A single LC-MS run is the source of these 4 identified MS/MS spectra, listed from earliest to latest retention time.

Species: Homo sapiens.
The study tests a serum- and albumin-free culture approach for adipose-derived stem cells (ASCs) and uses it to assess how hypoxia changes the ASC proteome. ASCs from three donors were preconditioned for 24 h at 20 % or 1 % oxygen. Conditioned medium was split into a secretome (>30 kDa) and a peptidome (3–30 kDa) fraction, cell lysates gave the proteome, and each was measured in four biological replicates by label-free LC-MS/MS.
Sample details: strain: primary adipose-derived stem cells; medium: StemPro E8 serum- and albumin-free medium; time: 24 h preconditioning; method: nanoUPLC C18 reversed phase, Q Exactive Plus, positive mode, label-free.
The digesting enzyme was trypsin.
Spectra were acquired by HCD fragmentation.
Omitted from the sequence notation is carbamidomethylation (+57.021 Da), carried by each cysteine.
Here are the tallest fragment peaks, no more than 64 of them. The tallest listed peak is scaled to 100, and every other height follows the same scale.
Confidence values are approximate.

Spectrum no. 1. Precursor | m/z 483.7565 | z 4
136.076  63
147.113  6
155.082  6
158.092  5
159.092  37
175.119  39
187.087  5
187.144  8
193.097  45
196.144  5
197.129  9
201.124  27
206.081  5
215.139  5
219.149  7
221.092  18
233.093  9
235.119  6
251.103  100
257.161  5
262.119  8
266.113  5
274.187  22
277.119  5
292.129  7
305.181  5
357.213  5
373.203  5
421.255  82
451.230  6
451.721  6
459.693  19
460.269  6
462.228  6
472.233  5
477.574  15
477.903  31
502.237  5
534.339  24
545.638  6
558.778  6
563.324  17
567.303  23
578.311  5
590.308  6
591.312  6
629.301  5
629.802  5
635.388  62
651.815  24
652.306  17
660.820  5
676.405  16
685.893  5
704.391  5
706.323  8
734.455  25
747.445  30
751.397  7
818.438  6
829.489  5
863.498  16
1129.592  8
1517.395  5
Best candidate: DYQGPLKEHEVTIFVR picked at isotope +1
Probability correct: 0.90
Peaks accounted for: 175.12 y1 +R; 274.19 y2 +V; 421.26 y3 +F; 534.34 y4 +I; 635.39 y5 +T; 734.46 y6 +V; 863.50 y7 +E; 1129.59 y9 +EH; 685.89 y11++ +LK; 158.09 y1-NH3; 257.16 y2-NH3; 818.44 y14-NH3++; 251.10 a2; 155.08 GP internal; 187.14 TI-CO internal; 197.13 TI-H2O internal; 201.12 VT internal; 215.14 TI internal; 292.13 YQ internal; 136.08 Imm-Y

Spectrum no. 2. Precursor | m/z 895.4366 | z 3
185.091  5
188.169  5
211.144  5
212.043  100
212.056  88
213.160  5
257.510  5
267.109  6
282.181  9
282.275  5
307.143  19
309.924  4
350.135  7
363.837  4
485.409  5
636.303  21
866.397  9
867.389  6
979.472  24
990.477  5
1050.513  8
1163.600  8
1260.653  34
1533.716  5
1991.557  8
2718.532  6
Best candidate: SASSSTINLM(ox)VSTEPLALTETDICK
Probability correct: 0.90
Peaks accounted for: 307.14 y2 +CK; 636.30 y5 +TDI; 866.40 y7 +TE; 979.47 y8 +L; 1050.51 y9 +A; 1163.60 y10 +L; 1260.65 y11 +P; 282.18 PLA internal

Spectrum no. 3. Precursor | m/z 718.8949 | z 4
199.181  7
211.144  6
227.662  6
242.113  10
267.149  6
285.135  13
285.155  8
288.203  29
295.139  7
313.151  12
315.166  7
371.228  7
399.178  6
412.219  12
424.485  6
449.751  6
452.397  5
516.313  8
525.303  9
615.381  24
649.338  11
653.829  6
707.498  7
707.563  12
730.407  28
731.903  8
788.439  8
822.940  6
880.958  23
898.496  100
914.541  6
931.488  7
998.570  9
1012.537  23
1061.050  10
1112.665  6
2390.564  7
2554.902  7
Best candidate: IPGSAVLIFNVHVIDFHNPADVVEIR picked at isotope +1
Probability correct: 0.90
Peaks accounted for: 288.20 y2 +IR; 516.31 y4 +VE; 615.38 y5 +V; 730.41 y6 +D; 898.50 y8 +PA; 449.75 y8++; 1012.54 y9 +N; 880.96 y15++; 1061.05 y18++ +FNV; 211.14 b2 +IP; 525.30 b6; 788.44 b15++; 242.11 PGS internal; 285.14 FH internal; 313.15 PGSA internal; 315.17 GSAV internal; 371.23 SAVL internal; 399.18 FHN internal; 412.22 PGSAV internal

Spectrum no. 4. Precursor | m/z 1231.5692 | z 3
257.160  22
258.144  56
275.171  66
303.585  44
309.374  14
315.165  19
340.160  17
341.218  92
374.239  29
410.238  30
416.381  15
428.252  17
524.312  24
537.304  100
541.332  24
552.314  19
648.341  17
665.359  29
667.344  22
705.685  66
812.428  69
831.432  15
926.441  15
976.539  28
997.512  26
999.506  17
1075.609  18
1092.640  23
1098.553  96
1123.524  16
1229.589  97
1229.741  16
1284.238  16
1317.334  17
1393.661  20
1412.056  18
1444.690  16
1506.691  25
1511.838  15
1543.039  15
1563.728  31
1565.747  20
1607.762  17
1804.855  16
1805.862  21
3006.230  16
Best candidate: LLNLSPQNLVDCVSENDGCGGGYMTNAFQYVQK picked at isotope +1
Probability correct: 0.90
Peaks accounted for: 275.17 y2 +QK; 374.24 y3 +V; 537.30 y4 +Y; 665.36 y5 +Q; 812.43 y6 +F; 997.51 y8 +NA; 1098.55 y9 +T; 1229.59 y10 +M; 1506.69 y13 +GGY; 1563.73 y14 +G; 341.22 b3 +LLN; 541.33 b5 +LS; 1092.64 b10; 257.16 y2-H2O; 258.14 y2-NH3; 648.34 y5-NH3; 524.31 b5-NH3; 976.54 b9-NH3; 1075.61 b10-NH3; 315.17 NLS internal; 340.16 PQN internal; 428.25 LNLS internal; 552.31 PQNLV internal; 667.34 PQNLVD internal